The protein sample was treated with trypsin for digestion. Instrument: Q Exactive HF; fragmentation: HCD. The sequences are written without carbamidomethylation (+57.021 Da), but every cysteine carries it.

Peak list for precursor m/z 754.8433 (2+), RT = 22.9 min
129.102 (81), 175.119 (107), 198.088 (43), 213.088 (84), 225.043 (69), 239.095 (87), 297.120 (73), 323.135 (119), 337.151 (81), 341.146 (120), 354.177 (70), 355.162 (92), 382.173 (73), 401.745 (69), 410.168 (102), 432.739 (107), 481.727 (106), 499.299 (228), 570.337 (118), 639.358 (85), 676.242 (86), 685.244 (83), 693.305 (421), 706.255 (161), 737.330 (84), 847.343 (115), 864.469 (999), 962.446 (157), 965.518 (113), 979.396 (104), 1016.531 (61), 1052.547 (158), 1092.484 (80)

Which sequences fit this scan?
ETQSTPQS[+79.9663]APQVR
Probability correct: 0.99

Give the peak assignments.
864.469 y8-98, 499.299 y4, 1052.547 y10-98, 962.446 y8, 341.146 b3-18, 570.337 y5, 965.518 y9-98, 432.739 y8-98(2+), 175.119 y1, 481.727 y8(2+), 639.358 y6-98, 737.330 y6, 213.088 b2-18

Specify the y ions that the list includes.
y1, y4, y5, y6 and y8.

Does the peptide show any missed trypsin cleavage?
Count: 0.